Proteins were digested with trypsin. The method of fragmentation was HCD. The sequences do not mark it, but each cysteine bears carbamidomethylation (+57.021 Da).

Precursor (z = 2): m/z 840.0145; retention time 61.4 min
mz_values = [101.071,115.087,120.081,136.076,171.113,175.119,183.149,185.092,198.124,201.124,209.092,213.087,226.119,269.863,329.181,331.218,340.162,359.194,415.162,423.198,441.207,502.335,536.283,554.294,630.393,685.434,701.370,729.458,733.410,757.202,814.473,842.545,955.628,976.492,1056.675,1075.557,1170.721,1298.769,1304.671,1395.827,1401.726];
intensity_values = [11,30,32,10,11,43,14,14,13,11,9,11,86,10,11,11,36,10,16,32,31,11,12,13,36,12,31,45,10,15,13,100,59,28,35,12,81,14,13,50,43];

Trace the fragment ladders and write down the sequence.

Precursor m/z 840.0145, charge 2+, neutral mass 1678.014 Da.

Beginning at water plus a proton (19.018), read the y ions from the C-terminus:
y1 175.119: +156.101 = R
y(n) 502.335: +327.216 = a stretch of undetermined residues
y(n) 630.393: +128.058 = Q
y(n) 729.458: +99.065 = V
y(n) 842.545: +113.087 = L/I
y(n) 955.628: +113.083 = L/I
y(n) 1056.675: +101.047 = T
y(n) 1170.721: +114.046 = N
y(n) 1298.769: +128.048 = Q
y(n) 1395.827: +97.058 = P
Whole peptide (MH+) minus the last y ion: 283.19 = a stretch of undetermined residues

Partial sequence: [gap 283.19]PQNTLLVQ[gap 327.216]R. Read L as L or I.

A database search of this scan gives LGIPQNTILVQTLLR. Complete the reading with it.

283.19 Da is LGI, whose residues add up to 283.190.
327.216 Da is TLL, whose residues add up to 327.216.
Peptide mass: 1678.014 Da (calculated).

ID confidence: near certain, 99%
Explained peaks:
| m/z | ion |
|---|---|
| 101.071 | Q immonium |
| 171.113 | b2 |
| 175.119 | y1 |
| 198.124 | int PQ-CO |
| 226.119 | int PQ |
| 329.181 | int NTI |
| 340.162 | int PQN |
| 441.207 | int PQNT |
| 502.335 | y4 |
| 554.294 | int PQNTI |
| 630.393 | y5 |
| 729.458 | y6 |
| 842.545 | y7 |
| 955.628 | y8 |
| 1056.675 | y9 |
| 1170.721 | y10 |
| 1298.769 | y11 |
| 1395.827 | y12 |